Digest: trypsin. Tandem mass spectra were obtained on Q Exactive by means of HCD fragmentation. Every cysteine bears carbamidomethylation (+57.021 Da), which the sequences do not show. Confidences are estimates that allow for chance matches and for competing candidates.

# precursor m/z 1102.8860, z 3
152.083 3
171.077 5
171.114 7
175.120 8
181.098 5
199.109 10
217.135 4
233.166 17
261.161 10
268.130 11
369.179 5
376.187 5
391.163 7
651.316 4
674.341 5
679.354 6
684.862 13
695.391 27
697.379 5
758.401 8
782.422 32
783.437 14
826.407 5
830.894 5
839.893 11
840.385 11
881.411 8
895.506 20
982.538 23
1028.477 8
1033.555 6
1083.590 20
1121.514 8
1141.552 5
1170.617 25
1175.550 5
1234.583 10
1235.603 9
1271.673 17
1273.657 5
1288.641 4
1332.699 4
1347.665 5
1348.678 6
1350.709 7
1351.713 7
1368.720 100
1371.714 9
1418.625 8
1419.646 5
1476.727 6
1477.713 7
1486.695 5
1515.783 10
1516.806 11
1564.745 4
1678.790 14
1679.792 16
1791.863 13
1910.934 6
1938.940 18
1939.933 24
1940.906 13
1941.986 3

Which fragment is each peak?
175.120 y1 +R, 695.391 y5, 782.422 y6 +S, 895.506 y7 +L, 982.538 y8 +S, 1083.590 y9 +T, 1170.617 y10 +S, 1271.673 y11 +T, 1368.720 y12 +P, 684.862 y12²⁺, 1515.783 y13 +F, 758.401 y13²⁺, 261.161 b2 +LF, 376.187 b3 +D, 651.316 b5 +QF, 1121.514 b9, 1234.583 b10 +L, 1347.665 b11 +L, 674.341 b11²⁺, 1476.727 b12 +E, 1678.790 b14 +SD, 839.893 b14²⁺, 1791.863 b15 +L, 1938.940 b16 +F, 1350.709 y12-H2O, 1351.713 y12-NH3, 1941.986 y17-H2O, 830.894 b14-H2O²⁺, 233.166 a2, 1910.934 a16, 171.114 internal-PT-CO, 181.098 internal-PT-H2O, 199.109 internal-PT, 391.163 internal-FDQ, 1348.678 b11+i, 1679.792 b14+i, 1939.933 b16+i

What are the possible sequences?
1. LFDQFFGEHLLESDLFPTSTSLSPFYLR (confidence 0.99)